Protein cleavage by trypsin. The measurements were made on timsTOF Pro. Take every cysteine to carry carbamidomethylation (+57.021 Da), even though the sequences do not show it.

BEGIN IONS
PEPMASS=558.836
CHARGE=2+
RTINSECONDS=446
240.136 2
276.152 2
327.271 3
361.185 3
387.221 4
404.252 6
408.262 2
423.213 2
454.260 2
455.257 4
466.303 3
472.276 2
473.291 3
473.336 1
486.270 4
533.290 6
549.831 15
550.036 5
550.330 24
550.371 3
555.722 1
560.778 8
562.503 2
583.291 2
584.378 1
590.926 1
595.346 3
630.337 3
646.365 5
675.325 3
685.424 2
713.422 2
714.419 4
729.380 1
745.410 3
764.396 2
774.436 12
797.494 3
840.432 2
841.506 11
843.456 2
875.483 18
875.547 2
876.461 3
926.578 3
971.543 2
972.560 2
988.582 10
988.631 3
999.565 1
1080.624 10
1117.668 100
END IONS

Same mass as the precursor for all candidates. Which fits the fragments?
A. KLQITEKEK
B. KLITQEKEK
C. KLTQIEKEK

Candidate C, KLTQIEKEK.

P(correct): 98%
Annotation: 550.330 parent-NH3++, 875.483 y7, 549.831 parent-H2O++, 774.436 y6, 841.506 b7, 988.582 y8, 533.290 y4, 404.252 y3, 646.365 y5, 486.270 y8-NH3++, 387.221 y3-NH3, 454.260 b4-NH3, 685.424 a6, 713.422 b6, 276.152 y2, 971.543 y8-NH3, 584.378 b5